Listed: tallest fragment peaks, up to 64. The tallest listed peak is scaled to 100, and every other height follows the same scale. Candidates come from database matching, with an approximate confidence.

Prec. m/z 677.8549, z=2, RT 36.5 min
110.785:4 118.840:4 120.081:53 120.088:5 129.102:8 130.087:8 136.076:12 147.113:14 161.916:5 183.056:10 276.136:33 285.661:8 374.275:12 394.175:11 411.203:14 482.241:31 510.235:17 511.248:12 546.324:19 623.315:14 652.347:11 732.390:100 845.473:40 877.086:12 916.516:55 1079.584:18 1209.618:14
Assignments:
mz,ion
120.081,immonium F
129.102,y1-H2O
130.087,y1-NH3
136.076,immonium Y
147.113,y1
276.136,b3
374.275,y3
482.241,a5
510.235,b5
546.324,y5
623.315,b6
732.390,y7
845.473,y8
916.516,y9
1079.584,y10
1209.618,y11-NH3
Candidates, best first:
1. AGFYALGEGDKVK | almost certain
PTMs: none
Chemical formula: C62H95N15O19
Intensity explained: 82%
Backbone bonds with an ion: 7 of 12
Organism: Homo sapiens
Stretches of unproven order: A1-F3, G7-E8, G9-D10, K11-V12

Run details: The sample analysed here came from Homo sapiens. Protease: trypsin. Fragmentation type: HCD.